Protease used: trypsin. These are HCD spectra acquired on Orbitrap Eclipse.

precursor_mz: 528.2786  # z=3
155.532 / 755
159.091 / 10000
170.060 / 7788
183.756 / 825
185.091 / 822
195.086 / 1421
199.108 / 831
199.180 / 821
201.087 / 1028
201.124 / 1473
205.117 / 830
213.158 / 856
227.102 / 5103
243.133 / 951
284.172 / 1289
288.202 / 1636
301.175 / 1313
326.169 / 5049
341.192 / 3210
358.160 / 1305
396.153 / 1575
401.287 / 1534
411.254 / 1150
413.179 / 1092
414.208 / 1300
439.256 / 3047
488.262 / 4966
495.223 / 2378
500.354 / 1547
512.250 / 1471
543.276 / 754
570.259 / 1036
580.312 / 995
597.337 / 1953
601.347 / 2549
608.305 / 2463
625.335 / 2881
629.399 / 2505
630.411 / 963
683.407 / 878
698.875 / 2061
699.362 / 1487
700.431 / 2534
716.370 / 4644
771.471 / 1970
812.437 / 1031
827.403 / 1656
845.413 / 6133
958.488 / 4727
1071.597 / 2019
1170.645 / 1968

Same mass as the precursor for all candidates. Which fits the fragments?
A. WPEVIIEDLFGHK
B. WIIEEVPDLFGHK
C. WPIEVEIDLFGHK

Final answer: A, WPEVIIEDLFGHK.

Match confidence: 0.99
Explained peaks: 159.091 [Imm-W], 195.086 [internal GH], 199.108 [internal PE-CO], 213.158 [internal VI], 227.102 [internal PE], 243.133 [internal IE], 284.172 [y2], 301.175 [y5^2+], 326.169 [internal PEV], 341.192 [y3], 358.160 [internal IED], 413.179 [b3], 414.208 [y7-H2O^2+], 439.256 [internal PEVI], 488.262 [y4], 512.250 [b4], 597.337 [a5], 601.347 [y5], 625.335 [b5], 698.875 [y12^2+], 716.370 [y6], 827.403 [y7-H2O], 845.413 [y7], 958.488 [y8], 1071.597 [y9], 1170.645 [y10]